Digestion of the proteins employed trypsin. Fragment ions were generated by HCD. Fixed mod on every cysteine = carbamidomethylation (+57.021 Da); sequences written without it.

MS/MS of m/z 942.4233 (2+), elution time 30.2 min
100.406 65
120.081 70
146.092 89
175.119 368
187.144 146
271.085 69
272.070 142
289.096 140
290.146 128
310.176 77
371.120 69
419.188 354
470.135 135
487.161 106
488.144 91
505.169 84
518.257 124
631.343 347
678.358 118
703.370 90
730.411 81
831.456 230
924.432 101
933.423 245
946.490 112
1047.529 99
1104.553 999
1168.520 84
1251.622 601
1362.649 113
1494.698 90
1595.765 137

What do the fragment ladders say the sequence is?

Precursor m/z 942.4233, charge 2+, neutral mass 1882.832 Da.

y ladder (C-terminus first), start = water + proton (19.018):
y1 175.119: +156.101 = R
y2 290.146: +115.027 = D
y3 419.188: +129.042 = E
y4 518.257: +99.069 = V
y5 631.343: +113.086 = L/I
y6 730.411: +99.068 = V
y7 831.456: +101.045 = T
y8 946.490: +115.034 = D
y9 1047.529: +101.039 = T
y10 1104.553: +57.024 = G
y11 1251.622: +147.069 = F
y13 1494.698: +243.076 = a gap, perhaps D + Q, or E + N
y14 1595.765: +101.067 = T
What is left from the last y ion to MH+: 288.07 = a gap, perhaps C(+57.02) + Q

b series, reading in from the N-terminus, initial value a proton (1.007):
b2 289.096: +288.089 = a gap, perhaps C(+57.02) + Q
b4 505.169: +216.073 = a gap, perhaps D + T, or E + S

b 505.169 plus y 1494.698 differs from the neutral mass plus two protons by 115.02 = D
b 505.169 plus y 1251.622 differs from the neutral mass plus two protons by 128.06 = Q

That gives <gap 288.089>TDQFGTDTVLVEDR; these steps do not settle the rest. I and L are not distinguished.

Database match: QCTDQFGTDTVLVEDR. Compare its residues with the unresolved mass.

288.089 = QC[Carbamidomethyl] (calculated 288.089)
Whole peptide: calculated 1882.837 Da, measured 1882.832.

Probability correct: 99%
Fragment annotation:
120.081  Imm-F
175.119  y(1)
271.085  b(2)-H2O
272.070  b(2)-NH3
289.096  b(2)
290.146  y(2)
419.188  y(3)
487.161  b(4)-H2O
488.144  b(4)-NH3
505.169  b(4)
518.257  y(4)
631.343  y(5)
730.411  y(6)
831.456  y(7)
933.423  p-H2O++
946.490  y(8)
1047.529  y(9)
1104.553  y(10)
1251.622  y(11)
1362.649  y(12)-NH3
1494.698  y(13)
1595.765  y(14)